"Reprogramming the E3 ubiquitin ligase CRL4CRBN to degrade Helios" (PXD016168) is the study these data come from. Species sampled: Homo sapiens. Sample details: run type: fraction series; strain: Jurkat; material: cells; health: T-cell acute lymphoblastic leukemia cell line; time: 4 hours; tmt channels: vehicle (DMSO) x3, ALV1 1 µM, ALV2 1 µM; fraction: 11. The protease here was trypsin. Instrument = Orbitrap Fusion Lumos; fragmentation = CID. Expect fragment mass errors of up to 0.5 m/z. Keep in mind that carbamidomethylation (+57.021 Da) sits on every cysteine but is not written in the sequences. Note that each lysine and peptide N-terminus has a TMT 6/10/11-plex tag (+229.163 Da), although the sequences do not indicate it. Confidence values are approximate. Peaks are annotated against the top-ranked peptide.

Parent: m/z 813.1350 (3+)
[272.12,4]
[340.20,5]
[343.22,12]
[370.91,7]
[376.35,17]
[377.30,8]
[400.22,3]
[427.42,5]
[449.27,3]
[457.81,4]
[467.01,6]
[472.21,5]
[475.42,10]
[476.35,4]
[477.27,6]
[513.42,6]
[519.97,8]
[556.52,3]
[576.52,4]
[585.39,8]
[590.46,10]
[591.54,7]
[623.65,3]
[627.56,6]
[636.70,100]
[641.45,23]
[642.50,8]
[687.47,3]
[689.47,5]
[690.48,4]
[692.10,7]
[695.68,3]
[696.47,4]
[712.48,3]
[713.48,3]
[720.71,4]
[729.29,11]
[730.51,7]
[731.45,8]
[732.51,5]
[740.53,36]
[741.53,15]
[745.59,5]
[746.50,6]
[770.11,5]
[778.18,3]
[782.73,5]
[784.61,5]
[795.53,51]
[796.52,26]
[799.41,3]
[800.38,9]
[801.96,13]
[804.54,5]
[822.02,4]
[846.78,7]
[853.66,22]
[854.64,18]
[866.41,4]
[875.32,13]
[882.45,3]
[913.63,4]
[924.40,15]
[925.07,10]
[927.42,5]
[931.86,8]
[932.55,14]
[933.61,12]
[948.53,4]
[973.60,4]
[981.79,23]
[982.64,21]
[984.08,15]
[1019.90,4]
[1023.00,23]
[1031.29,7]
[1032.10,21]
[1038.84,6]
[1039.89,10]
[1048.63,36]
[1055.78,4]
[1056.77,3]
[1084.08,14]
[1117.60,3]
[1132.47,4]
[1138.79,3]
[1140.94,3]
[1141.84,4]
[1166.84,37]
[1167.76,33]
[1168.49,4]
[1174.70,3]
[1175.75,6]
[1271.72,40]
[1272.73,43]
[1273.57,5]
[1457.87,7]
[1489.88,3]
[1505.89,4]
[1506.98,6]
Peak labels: 272.12 (y2), 343.22 (y3), 472.21 (y4), 585.39 (y5), 795.53 (y7), 932.55 (y8), 1117.60 (y10), 1174.70 (y11), 1271.72 (y12), 636.70 (y12++), 729.29 (y14++), 400.22 (b2), 513.42 (b3), 641.45 (b4), 740.53 (b5), 853.66 (b6), 981.79 (b7), 1038.84 (b8), 519.97 (b8++), 1166.84 (b9), 689.47 (b12++), 1505.89 (b13), 822.02 (b14++), 1084.08 (b19++), 1138.79 (a9), 642.50 (b4 M+1), 741.53 (b5 M+1), 796.52 (y7 M+1), 1167.76 (b9 M+1)
Top hit: GLLQVLQGQPGGQHPLLEAPR [high, 99%]
Elemental formula: C106[13C]4H182N31[15N]O30; Monoisotopic mass: 2436.3804 Da; Error: +1.1 ppm; Matched intensity: 49%; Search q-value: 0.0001; Source protein: Coiled-coil domain-containing protein 88B (CCDC88B, A6NC98); Residues: 473-493; Neutral mass: 2436.383 Da; Order taken from the database: G1-L2, P15-L16, P20-R21